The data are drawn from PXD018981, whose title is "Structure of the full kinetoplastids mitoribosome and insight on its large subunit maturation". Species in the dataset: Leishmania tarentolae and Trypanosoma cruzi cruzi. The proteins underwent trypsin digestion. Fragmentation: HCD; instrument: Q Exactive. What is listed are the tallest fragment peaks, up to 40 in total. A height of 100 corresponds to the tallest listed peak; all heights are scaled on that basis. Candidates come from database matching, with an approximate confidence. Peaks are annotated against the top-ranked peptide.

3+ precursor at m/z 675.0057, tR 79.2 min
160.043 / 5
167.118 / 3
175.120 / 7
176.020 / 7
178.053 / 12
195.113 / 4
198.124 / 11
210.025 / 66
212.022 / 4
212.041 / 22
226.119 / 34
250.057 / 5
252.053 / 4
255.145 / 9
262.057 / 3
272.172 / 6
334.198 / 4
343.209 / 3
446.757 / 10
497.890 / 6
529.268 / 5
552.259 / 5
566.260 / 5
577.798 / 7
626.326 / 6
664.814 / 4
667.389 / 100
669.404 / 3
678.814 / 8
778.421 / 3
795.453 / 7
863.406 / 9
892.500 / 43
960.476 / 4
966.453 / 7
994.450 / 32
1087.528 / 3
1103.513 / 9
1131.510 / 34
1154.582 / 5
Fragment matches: y6 (667.389), y8 (892.500), internal PQ (226.119), b9 (1131.510), b8 (994.450), internal PQ-CO (198.124), y8²⁺ (446.757), a9 (1103.513), y2-NH3 (255.145), b7 (863.406), b11²⁺ (678.814), a8 (966.453), y1 (175.120), y7 (795.453), y2 (272.172), b9²⁺ (566.260), y6²⁺ (334.198), y3 (343.209), y7-NH3 (778.421)
Leading candidate: SPYREMVMHPQPNLAPR - 99%
PTMs: none | Elemental formula: C88H139N27O24S2 | Theoretical neutral mass: 2021.9928 Da | Error: +1.2 ppm | Intensity explained: 65% | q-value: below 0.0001 | Organism: Leishmania tarentolae | Precursor neutral mass: 2021.995 Da | Stretches of unproven order: S1-V7, P12-L14